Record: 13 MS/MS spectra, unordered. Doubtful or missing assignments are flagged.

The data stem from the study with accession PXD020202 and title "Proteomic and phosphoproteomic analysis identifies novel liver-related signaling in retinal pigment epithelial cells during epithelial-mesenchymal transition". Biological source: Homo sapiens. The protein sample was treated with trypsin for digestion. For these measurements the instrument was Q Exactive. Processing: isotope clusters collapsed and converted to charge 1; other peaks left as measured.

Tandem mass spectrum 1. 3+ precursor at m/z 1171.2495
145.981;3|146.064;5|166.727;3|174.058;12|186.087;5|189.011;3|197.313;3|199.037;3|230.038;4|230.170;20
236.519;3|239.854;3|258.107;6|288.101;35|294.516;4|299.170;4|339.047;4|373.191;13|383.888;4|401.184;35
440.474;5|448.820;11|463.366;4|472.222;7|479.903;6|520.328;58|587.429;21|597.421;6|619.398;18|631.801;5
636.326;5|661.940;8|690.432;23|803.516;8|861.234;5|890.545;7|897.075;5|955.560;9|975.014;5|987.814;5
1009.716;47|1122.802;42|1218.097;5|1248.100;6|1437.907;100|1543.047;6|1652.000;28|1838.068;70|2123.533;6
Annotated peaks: {"y3": 520.328, "b2": 288.101, "b3": 401.184, "y5": 690.432, "cleaved tag": 230.170, "y4": 619.398, "a3": 373.191, "b1": 174.058, "y6": 803.516, "y7": 890.545, "b4": 472.222, "int. GEA": 258.107, "int. GAG": 186.087, "a1": 146.064, "int. NLA": 299.170}
Likeliest peptide: [Acetyl]-MNLASQSGEAGAGQLLFANFNQDNTSLAVGSK[TMT6plex], probability 0.90
Molecular formula: C147[13C]4H240N41[15N]O52S
Mass error: +0.4 ppm
Protein: Isoform 2 of WD repeat domain phosphoinositide-interacting protein 2 (WIPI2, Q9Y4P8-2)
Order not shown by the fragments: S5-T25, G30-K32

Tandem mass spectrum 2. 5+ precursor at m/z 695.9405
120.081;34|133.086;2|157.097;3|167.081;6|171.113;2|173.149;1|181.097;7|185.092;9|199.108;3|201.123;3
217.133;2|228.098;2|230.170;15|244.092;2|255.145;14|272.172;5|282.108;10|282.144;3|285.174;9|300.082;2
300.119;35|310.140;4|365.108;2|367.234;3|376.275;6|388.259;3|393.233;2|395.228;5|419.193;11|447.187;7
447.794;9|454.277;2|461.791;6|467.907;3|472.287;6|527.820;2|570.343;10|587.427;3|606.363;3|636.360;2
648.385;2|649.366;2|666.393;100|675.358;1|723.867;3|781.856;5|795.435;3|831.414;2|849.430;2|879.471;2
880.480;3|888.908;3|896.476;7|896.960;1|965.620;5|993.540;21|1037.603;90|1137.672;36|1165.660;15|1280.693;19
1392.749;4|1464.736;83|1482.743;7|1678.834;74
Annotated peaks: {"y6": 666.393, "b5": 1037.603, "b9-H3PO4": 1464.736, "b11-H3PO4": 1678.834, "a6": 1137.672, "int. PSD": 300.119, "F immonium": 120.081, "y9": 993.540, "b7": 1280.693, "b6": 1165.660, "cleaved tag": 230.170, "y2-NH3": 255.145, "int. PSD-H2O": 282.108, "y5++": 285.174, "int. PS": 185.092, "y8": 896.476, "int. FPSD": 447.187, "int. PT-H2O": 181.097, "y4": 472.287, "int. PS-H2O": 167.081, "b4++": 461.791, "y2": 272.172, "b9++": 781.856, "int. PPSL": 395.228, "int. PPS": 282.144, "int. PS-CO": 157.097, "y7": 795.435, "b1": 587.427, "b3++": 388.259, "b11++": 888.908, "int. PT": 199.108, "int. SL": 201.123, "y6-NH3": 649.366, "y4-H2O": 454.277, "int. PT-CO": 171.113, "int. DQ": 244.092, "y6-H2O": 648.385, "b8-H3PO4++": 675.358}
Likeliest peptide: [TMT6plex]-K[TMT6plex]TSFDQDS[Phospho]DVDIFPSDFPTEPPSLPR, probability 0.95
Molecular formula: C147[13C]8H234N33[15N]2O53P
Mass error: +0.7 ppm
Protein: DNA topoisomerase 2-beta (TOP2B, Q02880)
Order not shown by the fragments: T2-S3, S8-D9, V10-D11, I12-F17, S23-L24, P25-R26

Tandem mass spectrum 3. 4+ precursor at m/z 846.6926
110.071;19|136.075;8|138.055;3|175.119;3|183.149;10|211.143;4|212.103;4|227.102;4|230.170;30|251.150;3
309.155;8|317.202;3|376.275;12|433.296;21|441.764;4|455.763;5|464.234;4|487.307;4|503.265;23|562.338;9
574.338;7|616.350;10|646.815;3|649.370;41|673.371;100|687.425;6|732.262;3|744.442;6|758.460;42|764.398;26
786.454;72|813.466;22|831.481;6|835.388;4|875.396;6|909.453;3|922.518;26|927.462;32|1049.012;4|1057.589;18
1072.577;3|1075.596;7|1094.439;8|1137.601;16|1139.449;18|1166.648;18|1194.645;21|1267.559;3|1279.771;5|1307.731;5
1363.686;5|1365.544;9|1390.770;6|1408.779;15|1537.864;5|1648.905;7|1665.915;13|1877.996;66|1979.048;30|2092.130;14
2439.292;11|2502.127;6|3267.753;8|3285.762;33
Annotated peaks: {"y12": 1877.996, "y13": 1979.048, "cleaved tag": 230.170, "y6": 922.518, "b7-H3PO4": 813.466, "b10-H3PO4": 1194.645, "H immonium": 110.071, "b9-H3PO4": 1057.589, "b12-H3PO4": 1408.779, "y14": 2092.130, "y10": 1665.915, "y1": 376.275, "int. EEK[TMT6plex]": 616.350, "y10-NH3": 1648.905, "b4": 574.338, "b5": 687.425, "b6": 744.442, "y9": 1537.864, "y7": 1279.771, "b11-H3PO4": 1307.731, "b3": 487.307, "b1": 317.202, "b10++": 646.815}
Likeliest peptide: [TMT6plex]-SGISLGS[Phospho]PFHLTPDQEEK[TMT6plex]PFTSNK[TMT6plex], probability 0.99
Molecular formula: C140[13C]12H239N33[15N]3O48P
Mass error: -0.2 ppm
Protein: Adenomatous polyposis coli protein (APC, P25054)
Order not shown by the fragments: G2-I3, S7-H10, P13-D14, P19-N23

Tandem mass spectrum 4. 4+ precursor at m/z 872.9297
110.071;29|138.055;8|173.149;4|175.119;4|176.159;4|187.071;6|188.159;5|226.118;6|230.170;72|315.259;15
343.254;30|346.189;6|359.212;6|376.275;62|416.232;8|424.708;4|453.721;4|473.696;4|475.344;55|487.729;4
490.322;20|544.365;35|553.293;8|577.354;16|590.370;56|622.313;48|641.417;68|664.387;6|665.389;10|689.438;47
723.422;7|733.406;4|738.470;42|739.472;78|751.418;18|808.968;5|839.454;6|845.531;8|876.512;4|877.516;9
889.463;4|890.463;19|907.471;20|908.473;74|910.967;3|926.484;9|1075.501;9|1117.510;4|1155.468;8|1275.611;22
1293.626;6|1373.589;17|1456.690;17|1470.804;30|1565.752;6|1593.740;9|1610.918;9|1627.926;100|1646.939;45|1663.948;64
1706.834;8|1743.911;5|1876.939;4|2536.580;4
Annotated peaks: {"cleaved tag": 230.170, "y1": 376.275, "y3": 590.370, "y2": 475.344, "b4-H3PO4": 622.313, "y4": 689.438, "H immonium": 110.071, "b11-H2O": 1373.589, "b12-H3PO4": 1456.690, "b13-H3PO4": 1593.740, "b14-H3PO4": 1706.834, "b2": 416.232, "b3": 553.293, "y6": 845.531, "b1": 359.212, "b11-H3PO4": 1293.626, "y27++": 1565.752, "b6-H3PO4++": 424.708, "b16-H3PO4": 1876.939, "b6++": 473.696}
Likeliest peptide: [TMT6plex]-EGHS[Phospho]PEGSTVTYHLLGPQEEGEGVVDVK[TMT6plex], probability 0.99
Molecular formula: C143[13C]8H237N36[15N]2O54P
Mass error: -0.5 ppm
Protein: Peroxisomal membrane protein PEX14 (PEX14, O75381)
Order not shown by the fragments: S4-E6, G7-E22, G23-V24

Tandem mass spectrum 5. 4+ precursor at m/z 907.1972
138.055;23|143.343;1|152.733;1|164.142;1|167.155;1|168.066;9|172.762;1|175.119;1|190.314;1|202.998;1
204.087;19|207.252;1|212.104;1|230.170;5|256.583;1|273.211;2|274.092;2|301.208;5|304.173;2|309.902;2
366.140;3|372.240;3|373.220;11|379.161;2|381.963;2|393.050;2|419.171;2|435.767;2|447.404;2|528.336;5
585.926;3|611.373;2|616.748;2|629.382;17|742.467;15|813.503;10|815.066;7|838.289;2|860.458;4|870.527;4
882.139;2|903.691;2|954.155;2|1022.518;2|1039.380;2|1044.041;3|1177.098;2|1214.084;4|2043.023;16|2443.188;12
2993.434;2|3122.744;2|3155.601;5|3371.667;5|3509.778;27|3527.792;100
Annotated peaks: {"b4": 629.382, "y16-H3PO4": 2043.023, "b5": 742.467, "y20-H3PO4": 2443.188, "y3": 373.220, "b6": 813.503, "b1": 301.208, "b3": 528.336, "cleaved tag": 230.170, "b26-H3PO4": 3155.601, "b7": 870.527, "b4-H2O": 611.373, "a1": 273.211, "y1": 175.119}
Likeliest peptide: [TMT6plex]-AVQTLAGSQPTSDK[TMT6plex]PSQRPSESTNC[Carbamidomethyl]S[Phospho]PTR, probability 0.45; else [TMT6plex]-AVQTLAGSQPTSDK[TMT6plex]PSQRPSES[Phospho]TNC[Carbamidomethyl]SPTR, probability 0.10; else [TMT6plex]-AVQTLAGSQPTSDK[TMT6plex]PS[Phospho]QRPSESTNC[Carbamidomethyl]SPTR, probability 0.10; else [TMT6plex]-AVQTLAGSQPTSDK[TMT6plex]PSQRPS[Phospho]ESTNC[Carbamidomethyl]SPTR, probability 0.05

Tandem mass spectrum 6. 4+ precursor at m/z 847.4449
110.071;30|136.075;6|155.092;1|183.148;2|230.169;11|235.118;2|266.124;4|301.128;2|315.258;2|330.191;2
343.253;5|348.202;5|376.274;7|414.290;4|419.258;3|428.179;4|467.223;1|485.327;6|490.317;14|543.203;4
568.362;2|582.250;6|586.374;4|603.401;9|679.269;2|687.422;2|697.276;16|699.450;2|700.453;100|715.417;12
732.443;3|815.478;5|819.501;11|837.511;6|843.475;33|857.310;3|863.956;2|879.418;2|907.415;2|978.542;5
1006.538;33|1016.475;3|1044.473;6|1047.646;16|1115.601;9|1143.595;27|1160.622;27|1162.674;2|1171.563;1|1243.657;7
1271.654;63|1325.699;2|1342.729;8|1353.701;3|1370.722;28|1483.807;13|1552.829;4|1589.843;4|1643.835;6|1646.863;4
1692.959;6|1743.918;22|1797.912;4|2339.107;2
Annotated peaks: {"y4": 700.453, "b9": 1271.654, "b7": 1006.538, "b6": 843.475, "H immonium": 110.071, "b10": 1370.722, "b8": 1143.595, "y14": 1743.918, "y7": 1047.646, "y2": 490.317, "b11": 1483.807, "b5": 715.417, "cleaved tag": 230.169, "y3": 603.401, "a8": 1115.601, "a10": 1342.729, "y1": 376.274, "a9": 1243.657, "b12": 1643.835, "int. PGPSQD": 582.250, "y5": 837.511, "Y immonium": 136.075, "b3": 485.327, "int. PLH": 348.202, "a7": 978.542, "b1": 343.253, "a6": 815.478, "b4": 586.374, "b2": 414.290, "y12": 1589.843, "int. PSQDD": 543.203, "int. PSQD": 428.179, "int. HQ": 266.124, "b14": 1797.912, "y13": 1646.863, "y5++": 419.258, "b10-NH3": 1353.701, "a1": 315.258, "y8": 1162.674, "int. HP": 235.118, "b4-H2O": 568.362, "int. YH": 301.128, "a5": 687.422, "y14-NH3++": 863.956, "int. PGPSQ": 467.223}
Likeliest peptide: [TMT6plex]-LAATEQYHQVLC[Carbamidomethyl]PGPSQDDPLHPLNK[TMT6plex], probability 0.99
Molecular formula: C144[13C]8H238N38[15N]2O45S
Mass error: +0.3 ppm
Protein: Protein-lysine N-trimethyltransferase SMYD5 (SMYD5, Q6GMV2)
Order not shown by the fragments: P15-D18, P20-L21

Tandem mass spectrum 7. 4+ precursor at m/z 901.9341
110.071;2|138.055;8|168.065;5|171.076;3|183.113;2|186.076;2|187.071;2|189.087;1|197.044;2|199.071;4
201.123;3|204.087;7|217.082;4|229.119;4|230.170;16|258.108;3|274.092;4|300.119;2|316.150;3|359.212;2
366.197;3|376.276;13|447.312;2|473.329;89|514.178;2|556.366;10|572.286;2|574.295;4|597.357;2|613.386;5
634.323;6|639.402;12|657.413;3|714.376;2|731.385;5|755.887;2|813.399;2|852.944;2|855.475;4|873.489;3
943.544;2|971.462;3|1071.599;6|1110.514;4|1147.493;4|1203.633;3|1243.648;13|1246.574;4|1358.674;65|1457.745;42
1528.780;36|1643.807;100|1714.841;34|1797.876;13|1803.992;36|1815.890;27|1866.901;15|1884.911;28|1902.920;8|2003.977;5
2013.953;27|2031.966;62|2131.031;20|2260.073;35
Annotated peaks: {"b13": 1643.807, "y2": 473.329, "b10": 1358.674, "b17": 2031.966, "b11": 1457.745, "b12": 1528.780, "b19": 2260.073, "b14": 1714.841, "b16-H2O": 1884.911, "b17-H2O": 2013.953, "b15": 1815.890, "b18": 2131.031, "cleaved tag": 230.170, "b15-H2O": 1797.876, "y1": 376.276, "b9": 1243.648, "y3-H3PO4": 556.366, "b16": 1902.920, "b7": 1071.599, "b4": 731.385, "a17": 2003.977, "int. TD": 217.082, "int. EV": 229.119, "int. TD-H2O": 199.071, "y9": 1246.574, "y6-H3PO4": 873.489, "b4++": 366.197, "y6": 971.462, "int. TS-H2O": 171.076, "int. EV-CO": 201.123, "y4-H3PO4": 657.413, "int. ADA": 258.108, "int. TDV": 316.150, "int. AD": 187.071, "b6": 943.544, "b13-H2O++": 813.399, "b12-H2O++": 755.887, "b1": 359.212, "int. TS": 189.087}
Likeliest peptide: [TMT6plex]-ERTDVIQGDDVADATSEVEVSSTSETT[Phospho]PK[TMT6plex], probability 0.85; else [TMT6plex]-ERTDVIQGDDVADATSEVEVSSTSET[Phospho]TPK[TMT6plex], probability 0.10
Molecular formula: C140[13C]8H245N36[15N]2O63P
Mass error: -0.3 ppm
Protein: E3 SUMO-protein ligase RanBP2 (RANBP2, P49792)
Order not shown by the fragments: R2-D4, V5-I6, G8-D9, S21-T23, S24-T27

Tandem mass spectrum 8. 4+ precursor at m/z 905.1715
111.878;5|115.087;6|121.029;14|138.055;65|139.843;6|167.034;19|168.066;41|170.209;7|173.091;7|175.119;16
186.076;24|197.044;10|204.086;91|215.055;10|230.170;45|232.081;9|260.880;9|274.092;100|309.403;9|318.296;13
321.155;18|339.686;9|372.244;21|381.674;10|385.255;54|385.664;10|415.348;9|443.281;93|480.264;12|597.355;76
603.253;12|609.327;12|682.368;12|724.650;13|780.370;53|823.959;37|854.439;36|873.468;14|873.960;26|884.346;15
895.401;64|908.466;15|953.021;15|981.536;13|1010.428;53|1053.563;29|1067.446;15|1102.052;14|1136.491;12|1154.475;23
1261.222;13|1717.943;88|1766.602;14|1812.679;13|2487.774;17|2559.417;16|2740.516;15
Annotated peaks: {"y14-H3PO4": 1717.943, "b6": 895.401, "y3": 385.255, "b5": 780.370, "b7": 1010.428, "cleaved tag": 230.170, "y13-H3PO4++": 823.959, "b9": 1154.475, "y1": 175.119, "b8": 1067.446, "y14++": 908.466, "y19++": 1102.052, "b2": 480.264}
Likeliest peptide: [TMT6plex]-YSQGDDDGSSSSGGSSVAGSQSTLFK[TMT6plex]DS[Phospho]PLR, probability 0.65; else [TMT6plex]-YSQGDDDGSSSSGGSSVAGS[Phospho]QSTLFK[TMT6plex]DSPLR, probability 0.10; else [TMT6plex]-YSQGDDDGSSSSGGSSVAGSQS[Phospho]TLFK[TMT6plex]DSPLR, probability 0.10; else [TMT6plex]-YSQGDDDGSSSSGGSSVAGSQST[Phospho]LFK[TMT6plex]DSPLR, probability 0.05
Protein: SUN domain-containing protein 2 (SUN2, Q9UH99)

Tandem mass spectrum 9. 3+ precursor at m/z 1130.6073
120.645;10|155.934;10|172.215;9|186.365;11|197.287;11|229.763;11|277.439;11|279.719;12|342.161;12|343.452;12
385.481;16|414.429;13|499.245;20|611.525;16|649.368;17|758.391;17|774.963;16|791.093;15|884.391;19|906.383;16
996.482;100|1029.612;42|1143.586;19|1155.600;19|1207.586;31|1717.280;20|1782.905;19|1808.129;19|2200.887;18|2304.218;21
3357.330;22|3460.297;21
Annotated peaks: {"b6": 996.482, "y8": 1029.612, "b8": 1207.586, "b8-CH4SO": 1143.586, "y4": 649.368}
Likeliest peptide: [TMT6plex]-FM[Oxidation]C[Carbamidomethyl]AQLPNPVLDSISIIDTPGILSGEK[TMT6plex], probability 0.60

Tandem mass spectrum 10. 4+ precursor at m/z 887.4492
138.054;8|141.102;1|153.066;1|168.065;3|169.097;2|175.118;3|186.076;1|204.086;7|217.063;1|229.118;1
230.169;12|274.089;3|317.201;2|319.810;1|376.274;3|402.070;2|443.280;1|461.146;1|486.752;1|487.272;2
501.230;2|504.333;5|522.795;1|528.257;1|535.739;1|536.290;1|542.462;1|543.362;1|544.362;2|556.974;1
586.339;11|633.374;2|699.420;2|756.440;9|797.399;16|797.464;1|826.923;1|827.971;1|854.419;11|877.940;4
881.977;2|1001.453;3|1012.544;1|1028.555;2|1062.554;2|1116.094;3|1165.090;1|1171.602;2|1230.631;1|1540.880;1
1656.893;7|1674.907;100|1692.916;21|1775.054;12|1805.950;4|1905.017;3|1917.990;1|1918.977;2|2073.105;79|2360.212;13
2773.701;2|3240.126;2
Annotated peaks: {"y14": 2073.105, "b5": 797.399, "y17": 2360.212, "cleaved tag": 230.169, "b4-H3PO4": 586.339, "b6": 854.419, "b6-H3PO4": 756.440, "y2": 504.333, "y11": 1805.950, "y12": 1905.017, "y1": 376.274, "b7": 1001.453, "y16++": 1116.094, "b5-H3PO4": 699.420, "y3": 633.374, "int. AP": 169.097, "b3-H3PO4": 487.272, "y17-H2O++": 1171.602, "int. VE": 229.118, "int. AP-CO": 141.102}
Likeliest peptide: [TMT6plex]-TSS[Phospho]VLGM[Oxidation]SVESAPAVEEEK[TMT6plex]GEELEQK[TMT6plex], probability 0.45; else [TMT6plex]-TS[Phospho]SVLGM[Oxidation]SVESAPAVEEEK[TMT6plex]GEELEQK[TMT6plex], probability 0.40; else [TMT6plex]-T[Phospho]SSVLGM[Oxidation]SVESAPAVEEEK[TMT6plex]GEELEQK[TMT6plex], probability 0.15
Protein: TP53-binding protein 1 (TP53BP1, Q12888)

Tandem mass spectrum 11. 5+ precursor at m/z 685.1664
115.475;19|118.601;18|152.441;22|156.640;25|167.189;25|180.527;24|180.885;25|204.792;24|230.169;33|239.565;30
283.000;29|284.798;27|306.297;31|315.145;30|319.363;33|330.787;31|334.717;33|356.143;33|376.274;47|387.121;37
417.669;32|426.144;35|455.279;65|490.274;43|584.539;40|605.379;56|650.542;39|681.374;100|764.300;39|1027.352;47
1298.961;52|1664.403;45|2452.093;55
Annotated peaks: {"b5": 681.374, "b3": 455.279, "y3": 605.379, "y1": 376.274, "int. PEE": 356.143, "cleaved tag": 230.169}
Likeliest peptide: [TMT6plex]-GPAPELQGVEVALAPEELELDPMAMTQK[TMT6plex], probability 0.60

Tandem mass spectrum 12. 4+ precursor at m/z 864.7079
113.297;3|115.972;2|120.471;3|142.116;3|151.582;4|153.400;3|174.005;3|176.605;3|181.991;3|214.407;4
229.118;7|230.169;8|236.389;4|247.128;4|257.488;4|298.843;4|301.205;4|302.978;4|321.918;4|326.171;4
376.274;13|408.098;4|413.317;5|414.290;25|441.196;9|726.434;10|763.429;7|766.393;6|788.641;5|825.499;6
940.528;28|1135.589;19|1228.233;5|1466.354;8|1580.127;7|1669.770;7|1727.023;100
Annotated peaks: {"b7": 940.528, "b2": 414.290, "y8": 1135.589, "y1": 376.274, "b5": 726.434, "int. DPLD": 441.196, "cleaved tag": 230.169, "y4": 763.429, "y11-NH3++": 766.393, "b6": 825.499, "int. DPL": 326.171, "b1": 301.205}
Likeliest peptide: [TMT6plex]-ALPQSVDPLDIETVEAINWGLDSYSHK[TMT6plex], probability 0.90
Molecular formula: C150[13C]8H245N35[15N]2O49
Mass error: -0.0 ppm
Protein: FHF complex subunit HOOK interacting protein 2A (FHIP2A, Q5W0V3)
Order not shown by the fragments: P3-S5, P8-W19, G20-S23, Y24-H26

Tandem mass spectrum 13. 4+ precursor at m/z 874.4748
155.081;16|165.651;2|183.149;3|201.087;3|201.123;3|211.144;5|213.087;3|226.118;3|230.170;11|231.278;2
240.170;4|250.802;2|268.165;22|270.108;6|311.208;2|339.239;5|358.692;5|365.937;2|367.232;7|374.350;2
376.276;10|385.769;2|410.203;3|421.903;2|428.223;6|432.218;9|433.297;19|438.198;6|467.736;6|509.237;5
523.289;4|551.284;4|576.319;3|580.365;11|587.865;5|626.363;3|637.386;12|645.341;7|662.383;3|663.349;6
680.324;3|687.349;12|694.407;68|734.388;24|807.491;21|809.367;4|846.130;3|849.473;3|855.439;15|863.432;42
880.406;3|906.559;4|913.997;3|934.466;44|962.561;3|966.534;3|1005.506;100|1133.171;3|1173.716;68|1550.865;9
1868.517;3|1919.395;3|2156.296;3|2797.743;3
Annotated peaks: {"b9": 1005.506, "y5": 694.407, "y10": 1173.716, "b8": 934.466, "b7": 863.432, "b6": 734.388, "int. GPL": 268.165, "y6": 807.491, "y2": 433.297, "int. GP": 155.081, "y4": 637.386, "y3": 580.365, "cleaved tag": 230.170, "y1": 376.276, "int. GPLV": 367.232, "b5-H2O": 645.341, "b5": 663.349, "int. PDG": 270.108, "int. PDGPA": 438.198, "int. PL": 211.144, "y7": 906.559, "int. PDGPAL": 551.284, "int. PD": 213.087, "int. AE": 201.087, "int. GPA": 226.118, "int. PL-CO": 183.149, "b4": 576.319}
Likeliest peptide: [TMT6plex]-STSASAEAAPDGPALEEAAGPLVPGLVLGGFGK[TMT6plex], probability 0.90
Molecular formula: C150[13C]8H254N36[15N]2O50
Mass error: -0.3 ppm
Protein: ATP-dependent RNA helicase DDX51 (DDX51, Q8N8A6)
Order not shown by the fragments: S1-A4, P10-V23, P24-L26